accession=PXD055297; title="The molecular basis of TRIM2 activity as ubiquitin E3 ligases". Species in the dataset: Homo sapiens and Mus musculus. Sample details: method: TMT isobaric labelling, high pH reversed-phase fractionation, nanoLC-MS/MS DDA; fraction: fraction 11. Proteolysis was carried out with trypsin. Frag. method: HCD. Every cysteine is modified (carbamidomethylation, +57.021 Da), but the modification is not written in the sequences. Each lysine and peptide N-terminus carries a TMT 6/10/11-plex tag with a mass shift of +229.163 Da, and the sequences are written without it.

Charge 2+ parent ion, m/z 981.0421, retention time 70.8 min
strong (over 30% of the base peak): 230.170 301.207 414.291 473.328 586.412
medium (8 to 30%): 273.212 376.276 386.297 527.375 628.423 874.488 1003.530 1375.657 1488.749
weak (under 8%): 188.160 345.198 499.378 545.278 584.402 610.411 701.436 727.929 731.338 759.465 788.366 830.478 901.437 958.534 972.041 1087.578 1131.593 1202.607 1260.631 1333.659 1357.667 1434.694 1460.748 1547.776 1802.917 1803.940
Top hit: AILTMDEQEDLPK
ID confidence: 0.90
Modifications: only the fixed ones
Bonds covered: 12 of 12
Peaks accounted for: 473.328: y2, 230.170: tag ion, 301.207: b1, 414.291: b2, 586.412: y3, 1375.657: b10, 527.375: b3, 376.276: y1, 874.488: b6, 628.423: b4, 386.297: a2, 273.212: a1, 1003.530: b7, 1488.749: b11, 759.465: b5, 972.041: prec-H2O²⁺, 1434.694: y10, 701.436: y4, 1087.578: y7, 1131.593: b8, 1333.659: y9, 499.378: a3, 1202.607: y8, 830.478: y5, 1260.631: b9, 610.411: b4-H2O, 958.534: y6, 1547.776: y11, 1460.748: a11